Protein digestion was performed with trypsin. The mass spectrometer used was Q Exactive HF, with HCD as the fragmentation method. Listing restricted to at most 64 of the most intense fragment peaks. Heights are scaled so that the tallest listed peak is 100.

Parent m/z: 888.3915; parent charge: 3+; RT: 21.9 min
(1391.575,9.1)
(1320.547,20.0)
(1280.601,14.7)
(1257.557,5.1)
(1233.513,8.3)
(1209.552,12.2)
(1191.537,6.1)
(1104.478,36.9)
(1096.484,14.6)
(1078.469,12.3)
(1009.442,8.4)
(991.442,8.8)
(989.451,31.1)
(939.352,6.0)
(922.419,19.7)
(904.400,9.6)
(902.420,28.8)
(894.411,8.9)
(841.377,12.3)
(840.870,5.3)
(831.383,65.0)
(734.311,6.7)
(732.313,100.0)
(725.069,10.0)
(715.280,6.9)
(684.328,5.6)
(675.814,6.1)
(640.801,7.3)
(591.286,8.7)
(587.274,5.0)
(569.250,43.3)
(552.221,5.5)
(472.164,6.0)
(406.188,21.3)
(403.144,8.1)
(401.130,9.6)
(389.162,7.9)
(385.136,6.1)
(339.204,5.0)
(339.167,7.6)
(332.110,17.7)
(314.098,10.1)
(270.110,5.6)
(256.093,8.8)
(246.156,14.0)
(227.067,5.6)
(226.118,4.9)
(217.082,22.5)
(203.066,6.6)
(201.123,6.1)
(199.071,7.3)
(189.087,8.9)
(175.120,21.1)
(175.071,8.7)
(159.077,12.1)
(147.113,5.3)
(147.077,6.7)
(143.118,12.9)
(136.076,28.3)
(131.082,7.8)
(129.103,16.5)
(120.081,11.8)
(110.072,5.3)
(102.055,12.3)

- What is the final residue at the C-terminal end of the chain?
  Arginine, R.

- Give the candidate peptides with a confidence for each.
  SSSTAYM(ox)QLSSLASEDSAVYYC(cam)AR
ID confidence: 99%

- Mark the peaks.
  immonium E (102.055), internal-AS-CO (131.082), immonium Y (136.076), a2 (147.077), internal-AS (159.077), b2 (175.071), y1 (175.120), internal-ST (189.087), internal-SE-H2O (199.071), internal-LS (201.123), internal-DS (203.066), internal-SE (217.082), y2 (246.156), internal-SED-H2O (314.098), internal-SED (332.110), y3-NH3 (389.162), internal-ASED (403.144), y3 (406.188), y4-NH3 (552.221), y4 (569.250), y5-NH3 (715.280), y5 (732.313), y6 (831.383), y7 (902.420), y8 (989.451), y9 (1104.478), y10 (1233.513), y11 (1320.547)